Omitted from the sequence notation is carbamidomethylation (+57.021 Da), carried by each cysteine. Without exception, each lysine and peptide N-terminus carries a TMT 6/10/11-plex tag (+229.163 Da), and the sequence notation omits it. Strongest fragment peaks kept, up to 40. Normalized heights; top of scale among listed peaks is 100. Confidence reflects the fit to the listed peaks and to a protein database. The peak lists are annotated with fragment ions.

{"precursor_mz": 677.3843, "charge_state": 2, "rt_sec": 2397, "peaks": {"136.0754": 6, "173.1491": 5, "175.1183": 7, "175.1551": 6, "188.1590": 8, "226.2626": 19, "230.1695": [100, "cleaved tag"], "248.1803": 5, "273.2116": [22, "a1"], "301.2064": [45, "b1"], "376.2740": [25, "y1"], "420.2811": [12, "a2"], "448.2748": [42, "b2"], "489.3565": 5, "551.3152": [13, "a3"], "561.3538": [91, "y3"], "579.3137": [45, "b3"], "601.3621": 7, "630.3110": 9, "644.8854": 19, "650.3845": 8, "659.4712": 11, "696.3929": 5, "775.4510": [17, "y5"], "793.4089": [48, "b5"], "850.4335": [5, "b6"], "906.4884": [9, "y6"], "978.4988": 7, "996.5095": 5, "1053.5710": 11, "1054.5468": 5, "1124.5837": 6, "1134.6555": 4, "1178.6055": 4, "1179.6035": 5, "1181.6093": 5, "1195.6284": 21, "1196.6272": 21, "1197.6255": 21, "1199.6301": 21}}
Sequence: AFMVN[Deamidated]GQK, 0.99
Formula: C55[13C]8H102N12[15N]2O16S
Calculated mass: 1352.7528 Da
Mass error: +0.9 ppm
Matched intensity: 65%
Backbone bonds with an ion: 6 of 7
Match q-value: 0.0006
From protein: Protein regulator of cytokinesis 1 (PRC1, O43663)
Protein's organism: Homo sapiens
Measured neutral mass: 1352.754 Da
Order not fixed by the main ion series: V4-N5

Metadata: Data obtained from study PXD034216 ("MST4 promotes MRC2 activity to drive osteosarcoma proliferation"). Source species: Homo sapiens. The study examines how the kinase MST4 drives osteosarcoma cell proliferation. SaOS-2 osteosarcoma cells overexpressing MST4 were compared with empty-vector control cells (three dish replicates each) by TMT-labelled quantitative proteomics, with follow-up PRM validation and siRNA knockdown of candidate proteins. Recorded for this sample: strain: SaOS-2; material: osteosarcoma cells; tmt mix: MST4 overexpression and empty vector control, three replicates each. Digestion protease: trypsin. The peptide ions were fragmented by HCD; the mass spectrometer was Orbitrap Fusion.